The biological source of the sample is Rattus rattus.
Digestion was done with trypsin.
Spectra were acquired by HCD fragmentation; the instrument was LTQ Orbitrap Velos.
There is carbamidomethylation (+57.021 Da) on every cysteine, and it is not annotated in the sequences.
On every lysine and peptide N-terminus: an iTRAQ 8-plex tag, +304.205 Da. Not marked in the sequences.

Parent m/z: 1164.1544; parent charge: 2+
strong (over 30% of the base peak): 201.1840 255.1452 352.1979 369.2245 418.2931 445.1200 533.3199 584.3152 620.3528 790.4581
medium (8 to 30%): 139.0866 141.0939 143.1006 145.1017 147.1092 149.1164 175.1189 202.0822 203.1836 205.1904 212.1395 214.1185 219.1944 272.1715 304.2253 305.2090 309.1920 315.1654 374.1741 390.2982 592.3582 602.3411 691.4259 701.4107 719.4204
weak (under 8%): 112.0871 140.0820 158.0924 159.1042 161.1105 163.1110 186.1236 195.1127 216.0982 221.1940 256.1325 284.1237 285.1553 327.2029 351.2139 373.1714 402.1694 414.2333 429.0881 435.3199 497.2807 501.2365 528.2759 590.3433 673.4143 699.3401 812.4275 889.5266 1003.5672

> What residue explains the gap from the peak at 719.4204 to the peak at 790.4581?
The residue mass of alanine (A) is 71.0371, which matches the gap of 71.0377.

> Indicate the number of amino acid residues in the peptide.
A total of 19 residues.

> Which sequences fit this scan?
IDSVAVNVSNLVLDSQPPR
Confidence in the match: fairly high
Close rivals: nothing close

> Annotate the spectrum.
y1 (175.12); y2 (272.17); y3 (369.22); y4 (497.28); y5 (584.32); y6 (699.34); y7 (812.43); b1 (418.29); b2 (533.32); b3 (620.35); b4 (719.42); b5 (790.46); b6 (889.53); b7 (1003.57); y1-NH3 (158.09); y2-NH3 (255.15); y3-H2O (351.21); y3-NH3 (352.20); b3-H2O (602.34); b4-H2O (701.41); a1 (390.30); a3 (592.36); a4 (691.43); int. VN-CO (186.12); int. PP (195.11); int. SN (202.08); int. VN (214.12); int. SQ (216.10); int. AVN (285.16); int. SNL (315.17); int. NLV (327.20); int. DSVA (373.17); int. VSNL (414.23); Imm-R-NH3 (112.09); cleaved tag (305.21)